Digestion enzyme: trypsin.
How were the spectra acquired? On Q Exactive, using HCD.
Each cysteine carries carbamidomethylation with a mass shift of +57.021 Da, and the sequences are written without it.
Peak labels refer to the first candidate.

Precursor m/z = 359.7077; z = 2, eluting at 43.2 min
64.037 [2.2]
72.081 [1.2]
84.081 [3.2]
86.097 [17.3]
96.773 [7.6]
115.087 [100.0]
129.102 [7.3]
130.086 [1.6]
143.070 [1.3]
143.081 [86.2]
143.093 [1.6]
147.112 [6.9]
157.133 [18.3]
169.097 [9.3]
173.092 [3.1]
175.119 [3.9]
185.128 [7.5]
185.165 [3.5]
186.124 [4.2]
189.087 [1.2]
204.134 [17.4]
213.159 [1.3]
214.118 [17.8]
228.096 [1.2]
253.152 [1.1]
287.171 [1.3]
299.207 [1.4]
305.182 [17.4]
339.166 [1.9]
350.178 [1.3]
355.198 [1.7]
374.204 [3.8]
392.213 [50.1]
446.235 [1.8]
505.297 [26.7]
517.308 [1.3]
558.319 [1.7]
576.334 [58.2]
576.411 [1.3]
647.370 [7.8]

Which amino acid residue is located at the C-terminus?
Residue: lysine (K).

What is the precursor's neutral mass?
Subtract 1.00728 from the m/z and multiply the result by 2: 717.401 Da.

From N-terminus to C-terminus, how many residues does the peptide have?
8 residues in total.

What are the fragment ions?
- 84.081: Imm-K-NH3
- 86.097: Imm-L/I
- 115.087: a2
- 129.102: y1-H2O
- 130.086: y1-NH3
- 143.081: b2
- 147.112: y1
- 157.133: int AI-CO
- 185.128: int AI
- 186.124: a3
- 189.087: int ST
- 204.134: y2
- 214.118: b3
- 253.152: y5 2+
- 287.171: y3-H2O
- 305.182: y3
- 374.204: y4-H2O
- 392.213: y4
- 505.297: y5
- 558.319: y6-H2O
- 576.334: y6
- 647.370: y7

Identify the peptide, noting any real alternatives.
AAAISTGK
Confidence in the match: 0.99

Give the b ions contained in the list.
b2 and b3.